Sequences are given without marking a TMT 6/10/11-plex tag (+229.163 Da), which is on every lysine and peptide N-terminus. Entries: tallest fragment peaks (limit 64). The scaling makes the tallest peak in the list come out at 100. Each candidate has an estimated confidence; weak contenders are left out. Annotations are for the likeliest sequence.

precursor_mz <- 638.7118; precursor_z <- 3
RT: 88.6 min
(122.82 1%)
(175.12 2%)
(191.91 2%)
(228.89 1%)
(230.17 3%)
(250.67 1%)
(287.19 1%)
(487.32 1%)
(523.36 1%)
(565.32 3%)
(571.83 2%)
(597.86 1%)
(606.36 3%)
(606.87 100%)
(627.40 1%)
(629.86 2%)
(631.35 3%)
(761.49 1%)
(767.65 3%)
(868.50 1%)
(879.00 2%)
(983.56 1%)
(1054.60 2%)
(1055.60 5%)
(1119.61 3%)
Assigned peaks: 175.12 = y1 +R | 523.36 = b5^2 | 230.17 = cleaved tag
Peptide call: FIVVKPDEQPQR
Est. probability: 0.60
Could also be: n/a
Observed mass: 1913.114 Da

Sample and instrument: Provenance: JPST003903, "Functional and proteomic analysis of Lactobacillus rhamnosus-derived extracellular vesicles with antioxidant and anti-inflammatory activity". Sample from Lacticaseibacillus rhamnosus. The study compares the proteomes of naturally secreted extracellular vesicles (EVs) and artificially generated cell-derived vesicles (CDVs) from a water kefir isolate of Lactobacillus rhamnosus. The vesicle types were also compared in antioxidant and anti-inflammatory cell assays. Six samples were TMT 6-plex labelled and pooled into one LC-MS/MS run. Sample conditions: strain: BS-Pro-8 (KCTC 15876BP); material: bacterial vesicles (extracellular vesicles and cell-derived vesicles, pooled); method: TMT 6-plex, nano-LC C18, Orbitrap Exploris 480; tmt channels: extracellular vesicles and cell-derived vesicles. Enzyme: trypsin. Fragmented by HCD.